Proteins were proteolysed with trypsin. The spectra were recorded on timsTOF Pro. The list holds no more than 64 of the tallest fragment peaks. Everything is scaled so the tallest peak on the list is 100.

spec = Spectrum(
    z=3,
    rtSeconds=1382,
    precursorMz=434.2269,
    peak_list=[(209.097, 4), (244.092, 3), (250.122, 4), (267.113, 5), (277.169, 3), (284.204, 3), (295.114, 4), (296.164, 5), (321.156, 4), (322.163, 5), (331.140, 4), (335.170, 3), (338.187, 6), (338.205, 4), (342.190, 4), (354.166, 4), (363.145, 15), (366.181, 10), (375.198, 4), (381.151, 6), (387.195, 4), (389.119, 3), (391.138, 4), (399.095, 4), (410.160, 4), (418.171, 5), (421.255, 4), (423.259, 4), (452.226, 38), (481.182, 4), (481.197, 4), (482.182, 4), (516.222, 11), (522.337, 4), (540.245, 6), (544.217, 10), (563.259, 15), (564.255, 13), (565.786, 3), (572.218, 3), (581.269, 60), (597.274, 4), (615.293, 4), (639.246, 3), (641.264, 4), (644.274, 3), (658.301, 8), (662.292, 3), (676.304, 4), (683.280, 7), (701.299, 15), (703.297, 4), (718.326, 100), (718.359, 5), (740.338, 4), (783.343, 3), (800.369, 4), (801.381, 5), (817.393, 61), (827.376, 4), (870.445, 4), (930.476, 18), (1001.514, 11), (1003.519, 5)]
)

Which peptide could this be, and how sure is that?
- VAEAIVHENYR 99%

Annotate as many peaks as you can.
338.187 -> y2, 452.226 -> y3, 581.269 -> y4, 718.326 -> y5, 817.393 -> y6, 930.476 -> y7, 1001.514 -> y8, 565.786 -> y9^2, 321.156 -> y2-NH3, 563.259 -> y4-H2O, 701.299 -> y5-NH3, 800.369 -> y6-NH3, 244.092 -> EN internal, 381.151 -> HEN internal, 421.255 -> AIVH internal, 544.217 -> HENY internal

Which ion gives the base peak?
The ion y5 gives the peak at m/z 718.326; it corresponds to the last 5 residues (HENYR), charge 1+.

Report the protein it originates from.
trypsin (habp2, A0A8D0D7H9, Sander lucioperca), residues 461 to 471.

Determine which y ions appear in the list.
y2, y3, y4, y5, y6, y7, y8 and y9.